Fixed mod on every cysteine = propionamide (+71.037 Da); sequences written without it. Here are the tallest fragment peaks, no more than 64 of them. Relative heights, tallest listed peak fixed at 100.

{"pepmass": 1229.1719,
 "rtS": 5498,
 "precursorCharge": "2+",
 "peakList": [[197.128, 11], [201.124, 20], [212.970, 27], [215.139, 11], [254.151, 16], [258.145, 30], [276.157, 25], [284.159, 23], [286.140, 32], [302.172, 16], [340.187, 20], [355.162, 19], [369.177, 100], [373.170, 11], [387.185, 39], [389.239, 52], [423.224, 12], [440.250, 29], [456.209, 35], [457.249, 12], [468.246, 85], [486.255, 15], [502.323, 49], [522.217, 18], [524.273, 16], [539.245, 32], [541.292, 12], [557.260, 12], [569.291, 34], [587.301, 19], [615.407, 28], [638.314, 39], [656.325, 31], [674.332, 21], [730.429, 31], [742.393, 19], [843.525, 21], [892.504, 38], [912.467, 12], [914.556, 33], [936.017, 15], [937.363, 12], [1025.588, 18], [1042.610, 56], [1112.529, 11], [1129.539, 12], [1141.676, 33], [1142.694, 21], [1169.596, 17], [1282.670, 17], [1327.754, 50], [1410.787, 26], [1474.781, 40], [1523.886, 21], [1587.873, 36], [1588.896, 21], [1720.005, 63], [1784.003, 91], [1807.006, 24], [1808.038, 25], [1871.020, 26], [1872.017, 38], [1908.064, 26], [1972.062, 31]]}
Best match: DGLTVTSPVLM[Oxidation]WVQALDIILEK
Match probability: 0.99
Modified residues: oxidation on M11; Theoretical neutral mass: 2456.3236 Da; Precursor mass error: +2.3 ppm; Backbone bonds with an ion: 17 of 21; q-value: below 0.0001; From protein: Xylulose kinase (XYLB, Q3SYZ6); Position in protein: 57-78; Taxon: Bos taurus
Ions assigned: internal PV 197.128, internal TV 201.124, internal LT 215.139, a3 258.145, y2 276.157, internal SPV 284.159, b3 286.140, internal TVT 302.172, b4-H2O 369.177, b4 387.185, y3 389.239, internal PVLM[Oxidation] 457.249, b5-H2O 468.246, b5 486.255, y4 502.323, b6-H2O 569.291, b6 587.301, y5 615.407, b7-H2O 656.325, b7 674.332, y6 730.429, internal PVLM[Oxidation]WV 742.393, y7 843.525, y15^2 892.504, y8 914.556, y16^2 936.017, y9-NH3 1025.588, y9 1042.610, y10 1141.676, y11 1327.754, y12-CH4SO 1410.787, y12 1474.781, y13-CH4SO 1523.886, y13 1587.873, y15-CH4SO 1720.005, y15 1784.003, y16 1871.020, y16 isotope 1872.017, y17-CH4SO 1908.064, y17 1972.062

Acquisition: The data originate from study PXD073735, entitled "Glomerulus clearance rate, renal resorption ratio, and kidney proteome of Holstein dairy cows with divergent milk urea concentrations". The specimen is from Bos taurus. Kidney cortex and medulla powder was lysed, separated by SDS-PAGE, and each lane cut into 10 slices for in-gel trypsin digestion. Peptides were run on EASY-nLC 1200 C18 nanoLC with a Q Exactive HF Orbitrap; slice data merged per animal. Recorded for this sample: strain: German Holstein; material: kidney cortex and medulla; medium: total mixed ration, 15% crude protein. The enzyme used for digestion was trypsin. These spectra were measured on Q Exactive HF.